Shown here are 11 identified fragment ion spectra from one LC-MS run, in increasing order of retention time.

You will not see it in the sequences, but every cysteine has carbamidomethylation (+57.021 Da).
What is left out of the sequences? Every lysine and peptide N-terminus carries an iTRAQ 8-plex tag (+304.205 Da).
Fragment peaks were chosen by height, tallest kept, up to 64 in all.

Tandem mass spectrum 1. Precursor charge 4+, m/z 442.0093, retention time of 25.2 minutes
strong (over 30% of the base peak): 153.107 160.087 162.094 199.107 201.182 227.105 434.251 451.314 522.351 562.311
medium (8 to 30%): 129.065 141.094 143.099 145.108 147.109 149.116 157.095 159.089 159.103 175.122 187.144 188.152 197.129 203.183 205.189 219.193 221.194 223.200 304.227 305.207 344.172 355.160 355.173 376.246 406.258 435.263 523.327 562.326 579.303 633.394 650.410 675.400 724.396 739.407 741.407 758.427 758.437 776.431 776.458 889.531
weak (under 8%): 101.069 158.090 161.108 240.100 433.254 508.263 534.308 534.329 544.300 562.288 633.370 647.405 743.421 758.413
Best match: EQITLPEQAK, confident, 99%
Calculated monoisotopic mass: 1764.0243 Da
Precursor mass error: -9.2 ppm
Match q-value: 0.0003
Organism: Mus musculus
Measured neutral mass: 1764.008 Da
Identified fragments:
434.251 → b1
562.311 → b2
451.314 → y1
522.351 → y2
758.437 → b4-H2O
355.160 → internal-PEQ
633.394 → y3-NH3
675.400 → b3
889.531 → b5
776.458 → b4
406.258 → a1
650.410 → y3
544.300 → b2-H2O
647.405 → a3
534.329 → a2
101.069 → imm(Q)

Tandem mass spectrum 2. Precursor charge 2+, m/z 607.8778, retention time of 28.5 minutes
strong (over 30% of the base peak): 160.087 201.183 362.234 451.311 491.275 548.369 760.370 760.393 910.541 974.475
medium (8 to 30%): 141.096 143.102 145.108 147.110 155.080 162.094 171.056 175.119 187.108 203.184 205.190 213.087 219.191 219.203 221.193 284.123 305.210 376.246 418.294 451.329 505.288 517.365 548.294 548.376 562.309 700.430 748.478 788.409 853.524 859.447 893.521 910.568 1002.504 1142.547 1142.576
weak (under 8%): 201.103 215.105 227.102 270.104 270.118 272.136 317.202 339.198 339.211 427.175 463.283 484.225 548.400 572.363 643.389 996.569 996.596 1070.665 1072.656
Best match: GPIQILNR, probable, 90%
Calculated monoisotopic mass: 1213.7450 Da
Precursor mass error: -3.2 ppm
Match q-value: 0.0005
Organism: Mus musculus
Measured neutral mass: 1213.741 Da
Identified fragments:
362.234 → b1
305.210 → tag ion
853.524 → y7
175.119 → y1
700.430 → b4
643.389 → y5
272.136 → y2-NH3

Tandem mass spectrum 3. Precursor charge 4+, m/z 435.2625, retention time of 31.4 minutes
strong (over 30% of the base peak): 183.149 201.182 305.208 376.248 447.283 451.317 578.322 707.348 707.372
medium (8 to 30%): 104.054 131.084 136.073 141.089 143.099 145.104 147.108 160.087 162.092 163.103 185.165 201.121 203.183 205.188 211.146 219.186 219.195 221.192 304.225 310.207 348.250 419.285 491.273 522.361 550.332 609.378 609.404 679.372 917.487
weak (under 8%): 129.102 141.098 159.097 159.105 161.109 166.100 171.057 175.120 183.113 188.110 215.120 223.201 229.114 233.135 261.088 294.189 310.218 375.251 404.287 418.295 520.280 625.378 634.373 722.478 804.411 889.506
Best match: AAMEPIVISAK, confident, 99%
Calculated monoisotopic mass: 1737.0320 Da
Precursor mass error: -6.4 ppm
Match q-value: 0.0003
Organism: Mus musculus
Measured neutral mass: 1737.021 Da
Identified fragments:
447.283 → b2
376.248 → b1
451.317 → y1
707.372 → b4
578.322 → b3
609.378 → y3
104.054 → imm(M)
522.361 → y2
419.285 → a2
550.332 → a3
679.372 → a4
917.487 → b6
348.250 → a1
722.478 → y4
804.411 → b5
889.506 → a6

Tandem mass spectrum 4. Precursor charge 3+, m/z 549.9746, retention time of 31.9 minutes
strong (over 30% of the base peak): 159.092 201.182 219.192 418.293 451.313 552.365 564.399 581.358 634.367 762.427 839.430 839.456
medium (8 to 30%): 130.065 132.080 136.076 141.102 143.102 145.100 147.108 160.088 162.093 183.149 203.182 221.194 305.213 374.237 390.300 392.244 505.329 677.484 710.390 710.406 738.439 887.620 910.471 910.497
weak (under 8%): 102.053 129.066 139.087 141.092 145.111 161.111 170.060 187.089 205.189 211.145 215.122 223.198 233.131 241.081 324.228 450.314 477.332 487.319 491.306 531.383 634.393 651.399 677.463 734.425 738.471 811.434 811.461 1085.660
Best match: IYEEAWTK, confident, 99%
Calculated monoisotopic mass: 1646.9129 Da
Precursor mass error: -6.6 ppm
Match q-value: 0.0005
Organism: Mus musculus
Measured neutral mass: 1646.902 Da
Identified fragments:
451.313 → y1
418.293 → b1
159.092 → imm(W)
552.365 → y2
581.358 → b2
839.456 → b4
710.406 → b3
305.213 → tag ion
136.076 → imm(Y)
910.471 → b5
738.439 → y3
390.300 → a1
102.053 → imm(E)

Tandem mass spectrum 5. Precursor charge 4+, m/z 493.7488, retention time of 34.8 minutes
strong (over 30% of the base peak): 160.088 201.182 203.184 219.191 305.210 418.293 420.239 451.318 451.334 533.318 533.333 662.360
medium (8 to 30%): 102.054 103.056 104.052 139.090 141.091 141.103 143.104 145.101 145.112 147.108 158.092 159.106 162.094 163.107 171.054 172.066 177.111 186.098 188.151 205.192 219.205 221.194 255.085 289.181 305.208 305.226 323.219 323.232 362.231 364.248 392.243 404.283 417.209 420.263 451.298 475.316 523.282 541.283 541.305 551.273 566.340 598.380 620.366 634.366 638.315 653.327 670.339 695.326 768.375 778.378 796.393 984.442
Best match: DMSGTMGFNEFK, confident, 99%
Calculated monoisotopic mass: 1970.9691 Da
Precursor mass error: -1.5 ppm
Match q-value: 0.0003
Organism: Mus musculus
Measured neutral mass: 1970.966 Da
Identified fragments:
420.239 → b1
451.318 → y1
305.210 → tag ion
523.282 → y6++
598.380 → y2
551.273 → b2
695.326 → b4
638.315 → b3
104.052 → imm(M)
796.393 → b5
778.378 → b5-H2O
392.243 → a1
102.054 → imm(E)
984.442 → b7
768.375 → y11-NH3++

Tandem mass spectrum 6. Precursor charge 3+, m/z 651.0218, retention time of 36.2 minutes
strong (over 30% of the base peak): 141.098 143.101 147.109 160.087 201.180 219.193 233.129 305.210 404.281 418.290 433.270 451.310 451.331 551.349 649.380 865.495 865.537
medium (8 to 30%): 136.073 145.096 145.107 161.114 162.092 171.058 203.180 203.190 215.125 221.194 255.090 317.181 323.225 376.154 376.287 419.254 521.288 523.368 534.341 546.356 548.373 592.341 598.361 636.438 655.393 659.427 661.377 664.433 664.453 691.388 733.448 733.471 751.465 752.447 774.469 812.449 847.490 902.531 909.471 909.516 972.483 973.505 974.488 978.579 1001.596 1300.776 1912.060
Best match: VFISNIPYDM(ox)K, probable, 90%
Calculated monoisotopic mass: 1950.0746 Da
Precursor mass error: -15.9 ppm
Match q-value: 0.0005
Organism: Mus musculus
Measured neutral mass: 1950.044 Da
Identified fragments:
404.281 → b1
551.349 → b2
451.310 → y1
865.495 → b5
305.210 → tag ion
649.380 → y3-CH4SO
751.465 → b4
973.505 → y5
733.448 → b4-H2O
636.438 → a3
812.449 → y4-CH4SO
847.490 → b5-H2O
664.433 → b3
136.073 → imm(Y)
978.579 → b6
376.287 → a1
598.361 → y2

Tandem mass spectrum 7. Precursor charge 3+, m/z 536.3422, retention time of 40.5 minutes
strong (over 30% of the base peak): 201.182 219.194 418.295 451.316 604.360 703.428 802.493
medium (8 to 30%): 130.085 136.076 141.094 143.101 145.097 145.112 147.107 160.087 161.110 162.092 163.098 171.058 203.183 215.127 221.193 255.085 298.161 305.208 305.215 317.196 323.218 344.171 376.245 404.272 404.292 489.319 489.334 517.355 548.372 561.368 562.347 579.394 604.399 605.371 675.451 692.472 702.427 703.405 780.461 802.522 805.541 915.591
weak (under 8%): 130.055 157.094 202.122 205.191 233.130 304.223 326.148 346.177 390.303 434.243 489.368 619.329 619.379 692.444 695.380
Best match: IADVVLLQK, probable, 90%
Calculated monoisotopic mass: 1606.0279 Da
Precursor mass error: -14.4 ppm
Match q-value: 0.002
Organism: Mus musculus
Measured neutral mass: 1606.005 Da
Identified fragments:
604.360 → b3
703.428 → b4
451.316 → y1
418.295 → b1
802.493 → b5
489.334 → b2
562.347 → y2-NH3
561.368 → y2-H2O
915.591 → b6
692.472 → y3
805.541 → y4
390.303 → a1

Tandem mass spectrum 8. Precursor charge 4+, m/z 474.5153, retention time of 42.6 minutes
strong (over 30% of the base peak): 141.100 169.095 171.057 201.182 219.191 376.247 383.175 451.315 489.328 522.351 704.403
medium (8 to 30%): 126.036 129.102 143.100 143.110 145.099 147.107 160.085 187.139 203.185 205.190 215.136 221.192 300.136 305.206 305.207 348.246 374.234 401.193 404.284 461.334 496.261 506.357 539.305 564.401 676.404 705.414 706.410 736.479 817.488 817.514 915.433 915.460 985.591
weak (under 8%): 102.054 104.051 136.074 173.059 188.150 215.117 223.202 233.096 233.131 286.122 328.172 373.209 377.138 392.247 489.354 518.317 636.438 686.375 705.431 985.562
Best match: SFFDNISSELK, probable, 90%
Calculated monoisotopic mass: 1894.0298 Da
Precursor mass error: +1.2 ppm
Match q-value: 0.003
Organism: Mus musculus
Measured neutral mass: 1894.032 Da
Identified fragments:
451.315 → y1
676.404 → y3-NH3
564.401 → y2
539.305 → b2
915.460 → b5
686.375 → b3
392.247 → b1
102.054 → imm(E)

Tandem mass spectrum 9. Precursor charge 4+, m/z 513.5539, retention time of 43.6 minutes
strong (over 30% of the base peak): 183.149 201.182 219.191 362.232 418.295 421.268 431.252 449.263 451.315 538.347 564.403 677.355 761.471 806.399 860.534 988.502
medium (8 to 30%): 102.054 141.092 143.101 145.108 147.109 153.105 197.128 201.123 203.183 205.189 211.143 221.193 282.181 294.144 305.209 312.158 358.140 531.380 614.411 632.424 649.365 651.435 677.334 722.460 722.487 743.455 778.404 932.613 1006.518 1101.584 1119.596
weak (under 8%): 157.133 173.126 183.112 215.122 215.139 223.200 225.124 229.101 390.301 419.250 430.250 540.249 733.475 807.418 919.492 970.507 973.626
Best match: GSPMEISLPIALSK, confident, 99%
Calculated monoisotopic mass: 2050.1958 Da
Precursor mass error: -4.5 ppm
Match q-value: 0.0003
Organism: Mus musculus
Measured neutral mass: 2050.186 Da
Identified fragments:
449.263 → b2
451.315 → y1
431.252 → b2-H2O
806.399 → b5
538.347 → y2
183.149 → internal-LP-CO
362.232 → b1
677.355 → b4
988.502 → b7-H2O
421.268 → a2
211.143 → internal-LP
282.181 → internal-PIA
305.209 → tag ion
722.460 → y4
651.435 → y3
778.404 → a5
1006.518 → b7
649.365 → a4
201.123 → internal-IS
358.140 → internal-PME
932.613 → y6
102.054 → imm(E)
1101.584 → b8-H2O
1119.596 → b8
173.126 → internal-IS-CO
183.112 → internal-IS-H2O
229.101 → internal-PM
919.492 → b6

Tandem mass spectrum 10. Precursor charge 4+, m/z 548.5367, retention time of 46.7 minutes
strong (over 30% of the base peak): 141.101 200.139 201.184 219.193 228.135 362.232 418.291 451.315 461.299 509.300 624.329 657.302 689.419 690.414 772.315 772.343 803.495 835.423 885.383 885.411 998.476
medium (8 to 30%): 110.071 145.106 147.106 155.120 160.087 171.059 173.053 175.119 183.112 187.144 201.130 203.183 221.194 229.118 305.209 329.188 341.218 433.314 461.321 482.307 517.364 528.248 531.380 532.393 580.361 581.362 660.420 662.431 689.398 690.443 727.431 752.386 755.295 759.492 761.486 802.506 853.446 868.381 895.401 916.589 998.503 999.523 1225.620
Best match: GFDQTINLILDESHER, confident, 99%
Calculated monoisotopic mass: 2190.1224 Da
Precursor mass error: -2.1 ppm
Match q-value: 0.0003
Organism: Mus musculus
Measured neutral mass: 2190.118 Da
Identified fragments:
362.232 → b1
624.329 → b3
885.411 → y7
657.302 → y5
772.315 → y6
509.300 → b2
835.423 → b5-H2O
528.248 → y4
752.386 → b4
175.119 → y1
341.218 → internal-INL
868.381 → y7-NH3
853.446 → b5
998.503 → y8
755.295 → y6-NH3
1225.620 → y10
110.071 → imm(H)

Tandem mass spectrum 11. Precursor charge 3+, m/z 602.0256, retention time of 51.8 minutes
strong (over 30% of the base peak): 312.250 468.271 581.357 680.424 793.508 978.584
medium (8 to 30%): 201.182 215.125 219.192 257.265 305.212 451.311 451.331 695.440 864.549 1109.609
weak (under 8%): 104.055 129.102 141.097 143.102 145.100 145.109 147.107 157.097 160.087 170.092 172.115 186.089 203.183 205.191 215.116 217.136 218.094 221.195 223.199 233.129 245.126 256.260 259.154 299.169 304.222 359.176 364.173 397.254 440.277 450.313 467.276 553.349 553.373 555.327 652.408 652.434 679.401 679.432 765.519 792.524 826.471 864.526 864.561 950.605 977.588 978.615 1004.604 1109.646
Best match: YLVLANMLMK, confident, 99%
Calculated monoisotopic mass: 1803.0612 Da
Precursor mass error: -3.4 ppm
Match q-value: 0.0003
Organism: Mus musculus
Measured neutral mass: 1803.055 Da
Identified fragments:
680.424 → b3
581.357 → b2
468.271 → b1
793.508 → b4
978.584 → b6
451.311 → y1
864.549 → b5
695.440 → y3
305.212 → tag ion
440.277 → a1
652.434 → a3
553.373 → a2
1109.646 → b7
826.471 → y4
104.055 → imm(M)
299.169 → internal-LAN
359.176 → internal-NML
765.519 → a4

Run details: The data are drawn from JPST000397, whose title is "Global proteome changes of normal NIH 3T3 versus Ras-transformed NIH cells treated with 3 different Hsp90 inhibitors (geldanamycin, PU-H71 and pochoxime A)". Material from Mus musculus was analysed. Recorded for this sample: material: cultured fibroblast cells; time: 24 h treatment; medium: DMEM with 10% fetal bovine serum; mixed in run: normal NIH-3T3 and Ras-transformed NIH-3T3 cells treated with vehicle (DMSO), geldanamycin, PU-H71 or pochoxime A. Cleaved with trypsin. Acquisition was done on TripleTOF 5600.